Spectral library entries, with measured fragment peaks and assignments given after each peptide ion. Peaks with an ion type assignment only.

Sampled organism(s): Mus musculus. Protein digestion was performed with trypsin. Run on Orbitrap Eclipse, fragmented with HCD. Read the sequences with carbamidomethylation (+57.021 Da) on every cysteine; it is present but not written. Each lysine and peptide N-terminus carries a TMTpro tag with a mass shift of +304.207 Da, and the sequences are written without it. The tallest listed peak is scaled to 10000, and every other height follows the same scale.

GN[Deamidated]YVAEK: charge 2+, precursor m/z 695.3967
- 136.076[643] <imm(Y)>
- 305.214[3444] <cleaved tag>
- 362.236[1542] <b1>
- 451.320[4616] <y1>
- 477.263[10000] <b2>
- 562.351[482] <y2-H2O>
- 580.362[2057] <y2>
- 612.331[616] <a3>
- 640.326[4117] <b3>
- 651.399[3013] <y3>
- 711.399[632] <a4>
- 739.394[1859] <b4>
- 750.468[1288] <y4>
- 810.431[1061] <b5>
- 913.530[3596] <y5>
- 939.476[874] <b6>
- 1028.558[588] <y6>
ID confidence: high, 99%